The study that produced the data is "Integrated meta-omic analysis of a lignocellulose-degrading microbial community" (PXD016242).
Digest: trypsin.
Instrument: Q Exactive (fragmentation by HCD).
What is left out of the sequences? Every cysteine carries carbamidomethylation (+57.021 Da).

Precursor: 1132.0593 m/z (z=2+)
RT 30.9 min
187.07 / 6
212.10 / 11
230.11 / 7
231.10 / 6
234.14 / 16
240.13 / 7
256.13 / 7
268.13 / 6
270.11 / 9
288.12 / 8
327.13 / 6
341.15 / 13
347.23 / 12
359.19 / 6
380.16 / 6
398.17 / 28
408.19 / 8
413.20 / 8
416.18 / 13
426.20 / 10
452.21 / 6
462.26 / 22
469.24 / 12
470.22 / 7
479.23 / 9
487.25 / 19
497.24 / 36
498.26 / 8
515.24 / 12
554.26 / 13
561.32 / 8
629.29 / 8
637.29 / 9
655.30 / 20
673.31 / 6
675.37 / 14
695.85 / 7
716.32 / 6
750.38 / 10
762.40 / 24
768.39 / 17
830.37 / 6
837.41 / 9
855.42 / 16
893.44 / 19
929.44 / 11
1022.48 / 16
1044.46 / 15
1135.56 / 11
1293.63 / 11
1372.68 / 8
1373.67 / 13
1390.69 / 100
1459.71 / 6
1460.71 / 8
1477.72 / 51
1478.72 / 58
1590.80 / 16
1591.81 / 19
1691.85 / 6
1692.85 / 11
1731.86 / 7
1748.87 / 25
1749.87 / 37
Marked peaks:
m/z 187.07: EG internal
m/z 212.10: b3-18
m/z 230.11: b3
m/z 231.10: TE internal
m/z 234.14: y2
m/z 256.13: PGT internal
m/z 270.11: GTE-18 internal
m/z 288.12: GTE internal
m/z 341.15: b4-18
m/z 347.23: y3
m/z 359.19: GTLS internal
m/z 398.17: b5-18
m/z 416.18: b5
m/z 462.26: y4
m/z 487.25: a6
m/z 497.24: b6-18
m/z 498.26: PGTLE internal
m/z 515.24: b6
m/z 554.26: b7-18
m/z 561.32: y5
m/z 629.29: PGTLEM internal
m/z 655.30: b8-18
m/z 673.31: b8
m/z 675.37: y6
m/z 695.85: y13^2+
m/z 762.40: y7
m/z 768.39: b9-18
m/z 855.42: b10-18
m/z 893.44: y8
m/z 1022.48: y9
m/z 1135.56: y10
m/z 1293.63: y12
m/z 1372.68: y13-18
m/z 1373.67: y13-18 iso1
m/z 1390.69: y13
m/z 1459.71: y14-18
m/z 1460.71: y14-18 iso1
m/z 1477.72: y14
m/z 1478.72: y14 iso1
m/z 1590.80: y15
m/z 1591.81: y15 iso1
m/z 1691.85: y16
m/z 1692.85: y16 iso1
m/z 1748.87: y17
m/z 1749.87: y17 iso1
Putative peptide: AGTEGVGTLSPGTLEMSNVDLSK (confidence 0.99)
Mods: none
Formula: C94H159N25O37S
Bond coverage: 17 of 22
Source protein: Flagellar hook protein FlgE (Cthe_0474, A3DCN3)
Position in protein: 384-406
Species: Acetivibrio thermocellus